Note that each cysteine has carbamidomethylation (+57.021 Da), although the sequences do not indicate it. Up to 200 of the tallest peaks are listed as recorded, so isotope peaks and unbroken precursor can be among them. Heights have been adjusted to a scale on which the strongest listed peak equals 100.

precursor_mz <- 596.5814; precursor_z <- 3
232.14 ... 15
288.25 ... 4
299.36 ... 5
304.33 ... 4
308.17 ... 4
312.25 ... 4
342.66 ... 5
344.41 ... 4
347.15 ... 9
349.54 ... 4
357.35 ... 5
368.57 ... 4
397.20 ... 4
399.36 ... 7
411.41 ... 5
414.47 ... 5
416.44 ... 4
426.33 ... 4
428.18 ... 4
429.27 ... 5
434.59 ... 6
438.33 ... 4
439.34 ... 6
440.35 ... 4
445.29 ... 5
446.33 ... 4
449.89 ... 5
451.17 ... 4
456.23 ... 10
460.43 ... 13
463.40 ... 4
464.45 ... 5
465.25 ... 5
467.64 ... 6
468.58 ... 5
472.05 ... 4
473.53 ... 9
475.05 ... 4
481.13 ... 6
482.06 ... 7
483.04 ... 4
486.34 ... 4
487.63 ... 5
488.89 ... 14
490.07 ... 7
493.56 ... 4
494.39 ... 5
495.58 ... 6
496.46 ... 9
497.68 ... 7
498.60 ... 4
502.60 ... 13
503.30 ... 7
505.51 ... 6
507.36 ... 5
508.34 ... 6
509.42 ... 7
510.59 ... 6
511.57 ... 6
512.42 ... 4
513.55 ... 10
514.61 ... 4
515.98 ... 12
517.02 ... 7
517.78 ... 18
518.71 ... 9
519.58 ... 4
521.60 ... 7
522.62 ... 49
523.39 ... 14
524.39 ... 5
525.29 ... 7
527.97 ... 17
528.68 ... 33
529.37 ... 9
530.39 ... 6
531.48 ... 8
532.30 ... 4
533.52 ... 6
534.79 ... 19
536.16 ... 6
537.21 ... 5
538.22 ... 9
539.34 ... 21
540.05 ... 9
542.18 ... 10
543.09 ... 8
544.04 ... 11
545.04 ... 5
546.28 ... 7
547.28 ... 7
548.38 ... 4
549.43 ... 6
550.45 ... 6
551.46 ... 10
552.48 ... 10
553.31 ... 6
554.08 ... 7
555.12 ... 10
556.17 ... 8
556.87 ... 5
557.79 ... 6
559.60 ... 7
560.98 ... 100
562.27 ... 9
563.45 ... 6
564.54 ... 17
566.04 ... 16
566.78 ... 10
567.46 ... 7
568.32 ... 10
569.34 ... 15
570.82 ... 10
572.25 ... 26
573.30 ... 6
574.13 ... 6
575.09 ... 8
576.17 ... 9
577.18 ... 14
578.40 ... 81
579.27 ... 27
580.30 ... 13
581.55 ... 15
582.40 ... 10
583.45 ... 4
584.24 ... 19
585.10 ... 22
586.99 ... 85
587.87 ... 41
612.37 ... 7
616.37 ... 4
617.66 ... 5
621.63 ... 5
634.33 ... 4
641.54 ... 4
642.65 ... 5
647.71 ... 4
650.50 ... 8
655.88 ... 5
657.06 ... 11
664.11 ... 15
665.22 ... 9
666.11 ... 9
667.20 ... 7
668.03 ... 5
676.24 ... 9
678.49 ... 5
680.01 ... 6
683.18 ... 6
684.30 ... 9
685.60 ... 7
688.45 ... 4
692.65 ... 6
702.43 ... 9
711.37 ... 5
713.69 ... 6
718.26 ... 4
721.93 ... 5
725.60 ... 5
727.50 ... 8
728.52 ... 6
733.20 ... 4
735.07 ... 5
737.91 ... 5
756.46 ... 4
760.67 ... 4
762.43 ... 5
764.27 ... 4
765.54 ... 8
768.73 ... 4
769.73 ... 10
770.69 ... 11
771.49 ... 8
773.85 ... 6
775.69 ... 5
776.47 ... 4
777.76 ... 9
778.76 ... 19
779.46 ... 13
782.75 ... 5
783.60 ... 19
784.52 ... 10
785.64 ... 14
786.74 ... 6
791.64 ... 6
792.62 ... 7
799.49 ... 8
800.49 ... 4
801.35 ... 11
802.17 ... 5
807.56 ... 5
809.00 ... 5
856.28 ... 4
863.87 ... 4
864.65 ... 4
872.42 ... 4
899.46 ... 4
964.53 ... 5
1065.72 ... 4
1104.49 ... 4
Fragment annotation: y2 at 232.14, y3 at 347.15, y4 at 460.43, y10-H2O^2 at 578.40, y6 at 684.30, b13^2 at 778.76, y13^2 at 801.35, b9 at 1104.49
Putative IDs:
* GEDH[Oxidation]CQFVDSHLDGR, outside chance

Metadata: The sample was prepared from Homo sapiens. Recorded for this sample: material: carotid atherosclerotic plaque tissue; clinical group: carotid atherosclerosis; method: SDS-PAGE in-gel tryptic digest, label-free LC-MS/MS; fraction: gel band 1. Proteins were proteolysed with trypsin. The data were collected using CID fragmentation. Fragments were measured at unit resolution, so match them within 0.5 m/z.